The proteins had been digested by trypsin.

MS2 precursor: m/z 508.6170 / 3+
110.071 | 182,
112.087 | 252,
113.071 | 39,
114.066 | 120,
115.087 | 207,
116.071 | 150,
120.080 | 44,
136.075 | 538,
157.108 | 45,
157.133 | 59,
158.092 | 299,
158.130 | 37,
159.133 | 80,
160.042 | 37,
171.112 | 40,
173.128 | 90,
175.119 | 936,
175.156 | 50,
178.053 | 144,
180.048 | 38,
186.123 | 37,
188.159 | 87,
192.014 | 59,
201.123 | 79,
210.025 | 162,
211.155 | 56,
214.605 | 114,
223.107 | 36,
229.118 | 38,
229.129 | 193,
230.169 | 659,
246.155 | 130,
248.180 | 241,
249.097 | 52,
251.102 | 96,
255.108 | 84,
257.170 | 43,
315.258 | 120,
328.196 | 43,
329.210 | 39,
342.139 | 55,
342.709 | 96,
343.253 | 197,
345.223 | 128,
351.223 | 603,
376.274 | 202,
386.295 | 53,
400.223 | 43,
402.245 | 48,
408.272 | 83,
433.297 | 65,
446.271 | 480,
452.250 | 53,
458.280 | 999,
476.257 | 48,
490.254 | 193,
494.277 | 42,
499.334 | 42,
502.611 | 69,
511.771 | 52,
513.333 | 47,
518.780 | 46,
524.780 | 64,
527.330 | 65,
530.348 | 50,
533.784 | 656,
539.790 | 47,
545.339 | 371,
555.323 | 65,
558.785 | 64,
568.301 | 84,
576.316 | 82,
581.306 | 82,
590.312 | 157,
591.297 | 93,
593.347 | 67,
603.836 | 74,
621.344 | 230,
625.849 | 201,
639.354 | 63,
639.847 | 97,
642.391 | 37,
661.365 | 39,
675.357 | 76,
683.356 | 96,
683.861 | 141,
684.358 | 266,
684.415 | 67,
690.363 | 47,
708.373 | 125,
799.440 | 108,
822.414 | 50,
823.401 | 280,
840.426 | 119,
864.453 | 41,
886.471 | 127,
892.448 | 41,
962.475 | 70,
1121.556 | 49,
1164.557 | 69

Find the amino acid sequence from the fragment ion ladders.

Converting the precursor at m/z 508.6170 (3+) to neutral mass gives 1522.829 Da.

y fragments, read from the C-terminus, starting with one water and one proton (19.018):
y1 175.119: +156.101 = R
y2 246.155: +71.036 = A
y3 345.223: +99.068 = V
y4 446.271: +101.048 = T
y5 545.339: +99.068 = V
From the end of the y ladder to the whole peptide (MH+): 978.50 = residues not identified by this step

The b ions, taken from the N-terminus, build up from a proton (1.007):
b1 343.253: +342.246 = L/I with the terminal +229.16
b2 458.280: +115.027 = D
b3 621.344: +163.064 = Y
b4 708.373: +87.029 = S
b5 823.401: +115.028 = D

Given the precursor mass, the b ion at 823.401 and the y ion at 545.339 break bonds that are 156.10 apart: R

The match is the peptide (+229.16)-LDYSDRVTVAR. Its calculated mass is 1522.831 Da. The steps do not tell L from I, so the letters chosen there are not shown by the ladders.

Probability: 0.99
Peaks accounted for: 458.280 b2, 175.119 y1, 230.169 intact tag, 533.784 y9^2, 351.223 y6^2, 136.075 imm Y, 446.271 y4, 545.339 y5, 158.092 y1-NH3, 823.401 b5, 112.087 imm R-NH3, 621.344 b3, 343.253 b1, 229.129 y2-NH3, 490.254 b6^2, 590.312 b8^2, 246.155 y2, 345.223 y3, 886.471 y8-NH3, 708.373 b4, 315.258 a1, 799.440 y7-NH3, 639.847 b9^2, 342.709 y6-NH3^2, 251.102 int YS, 591.297 y10^2, 173.128 int VT-CO, 581.306 b8-H2O^2, 201.123 int VT, 962.475 b6-NH3, 502.611 parent-H2O^3, 1164.557 y10-NH3, 684.415 y6-NH3, 593.347 a3, 527.330 y5-H2O, 524.780 y9-H2O^2, 452.250 y8^2, 539.790 b7^2, 690.363 b4-H2O, 157.108 y1-H2O, 328.196 y3-NH3, 400.223 y7-NH3^2, 171.112 int VA, 223.107 int YS-CO